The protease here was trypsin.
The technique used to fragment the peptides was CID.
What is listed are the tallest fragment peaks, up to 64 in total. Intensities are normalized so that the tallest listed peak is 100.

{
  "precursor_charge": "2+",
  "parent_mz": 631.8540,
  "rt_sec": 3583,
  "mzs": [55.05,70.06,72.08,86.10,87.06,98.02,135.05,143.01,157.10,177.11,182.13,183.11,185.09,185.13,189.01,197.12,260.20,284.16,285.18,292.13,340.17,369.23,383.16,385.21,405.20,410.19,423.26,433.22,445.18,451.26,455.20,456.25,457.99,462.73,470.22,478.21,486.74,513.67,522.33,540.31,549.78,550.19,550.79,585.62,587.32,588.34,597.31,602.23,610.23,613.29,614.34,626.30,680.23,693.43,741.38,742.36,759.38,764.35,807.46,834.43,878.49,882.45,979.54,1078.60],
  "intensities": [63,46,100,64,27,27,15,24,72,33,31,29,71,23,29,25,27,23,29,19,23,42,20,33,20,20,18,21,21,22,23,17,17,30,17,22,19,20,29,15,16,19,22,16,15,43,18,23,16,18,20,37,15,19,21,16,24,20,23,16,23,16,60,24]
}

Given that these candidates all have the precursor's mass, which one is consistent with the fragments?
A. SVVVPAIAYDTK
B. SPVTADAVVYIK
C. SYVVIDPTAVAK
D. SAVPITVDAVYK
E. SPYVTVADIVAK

B, namely SPVTADAVVYIK. Matched b and y ions stand at 1 for A, 13 for B, 1 for C, 1 for D and 3 for E.

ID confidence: 99%
Fragment ions: 72.08 is Imm-V; 157.10 is a2; 185.09 is b2; 86.10 is Imm-L/I; 979.54 is y9; 70.06 is Imm-P; 588.34 is y11^2; 385.21 is b4; 522.33 is y4; 260.20 is y2; 1078.60 is y10; 878.49 is y8; 807.46 is y7; 284.16 is b3; 741.38 is b8; 423.26 is y3; 456.25 is b5